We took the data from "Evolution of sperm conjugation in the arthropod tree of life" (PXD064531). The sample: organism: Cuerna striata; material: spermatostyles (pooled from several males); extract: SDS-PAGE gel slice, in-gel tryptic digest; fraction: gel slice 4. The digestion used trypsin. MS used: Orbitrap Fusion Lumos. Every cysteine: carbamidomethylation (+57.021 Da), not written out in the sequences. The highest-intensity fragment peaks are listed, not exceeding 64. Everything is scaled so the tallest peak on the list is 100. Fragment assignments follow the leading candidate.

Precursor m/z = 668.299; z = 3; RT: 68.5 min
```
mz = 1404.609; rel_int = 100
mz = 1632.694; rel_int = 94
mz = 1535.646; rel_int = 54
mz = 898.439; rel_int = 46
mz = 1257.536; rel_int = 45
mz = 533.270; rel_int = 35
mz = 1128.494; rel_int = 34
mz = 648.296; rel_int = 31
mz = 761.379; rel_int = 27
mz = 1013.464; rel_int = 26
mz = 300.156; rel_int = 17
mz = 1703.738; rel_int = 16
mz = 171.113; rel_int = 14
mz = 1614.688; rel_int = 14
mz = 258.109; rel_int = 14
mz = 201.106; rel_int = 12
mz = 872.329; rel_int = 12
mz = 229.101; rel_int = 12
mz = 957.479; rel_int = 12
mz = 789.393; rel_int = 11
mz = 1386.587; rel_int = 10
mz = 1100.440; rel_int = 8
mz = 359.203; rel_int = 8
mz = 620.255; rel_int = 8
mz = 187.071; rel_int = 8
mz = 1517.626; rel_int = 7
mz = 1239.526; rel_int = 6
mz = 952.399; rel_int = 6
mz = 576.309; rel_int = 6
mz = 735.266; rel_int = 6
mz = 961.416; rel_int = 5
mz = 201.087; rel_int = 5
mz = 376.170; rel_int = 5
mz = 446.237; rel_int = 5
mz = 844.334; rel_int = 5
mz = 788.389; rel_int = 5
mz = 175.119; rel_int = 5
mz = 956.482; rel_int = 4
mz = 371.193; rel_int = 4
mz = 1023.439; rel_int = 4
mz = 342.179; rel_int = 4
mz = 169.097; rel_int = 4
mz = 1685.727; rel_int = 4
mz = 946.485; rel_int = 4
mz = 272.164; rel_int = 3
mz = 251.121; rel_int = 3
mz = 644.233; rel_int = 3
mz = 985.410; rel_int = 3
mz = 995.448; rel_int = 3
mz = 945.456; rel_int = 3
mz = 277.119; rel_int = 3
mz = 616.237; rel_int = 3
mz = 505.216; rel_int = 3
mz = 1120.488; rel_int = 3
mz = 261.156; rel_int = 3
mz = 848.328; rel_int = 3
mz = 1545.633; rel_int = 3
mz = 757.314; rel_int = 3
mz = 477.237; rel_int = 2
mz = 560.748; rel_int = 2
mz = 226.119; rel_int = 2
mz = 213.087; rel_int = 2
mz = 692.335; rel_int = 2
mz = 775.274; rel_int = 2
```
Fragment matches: 169.097 -> int AP | 171.113 -> b2 | 175.119 -> y1 | 187.071 -> int GE | 201.087 -> int EA | 201.106 -> int PM-CO | 229.101 -> int PM | 258.109 -> int GEA | 272.164 -> a3 | 277.119 -> int FE | 300.156 -> b3 | 342.179 -> y3-NH3 | 359.203 -> y3 | 371.193 -> b4 | 376.170 -> int PMF | 446.237 -> y4 | 505.216 -> int PMFE | 533.270 -> y5 | 648.296 -> y6 | 735.266 -> int PMFEDD | 761.379 -> y7 | 898.439 -> y8 | 995.448 -> y9-H2O | 1013.464 -> y9 | 1128.494 -> y10 | 1239.526 -> y11-H2O | 1257.536 -> y11 | 1386.587 -> y12-H2O | 1404.609 -> y12 | 1517.626 -> y13-H2O | 1535.646 -> y13 | 1614.688 -> y14-H2O | 1632.694 -> y14 | 1685.727 -> y15-H2O | 1703.738 -> y15
Assignment: LGEAPMFEDDHLDSSPSR (near certain)
Modified residues: none
Matched intensity: 84%
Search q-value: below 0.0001
Precursor neutral mass: 2001.875 Da
Order not fixed by the main ion series: L1-G2, P16-S17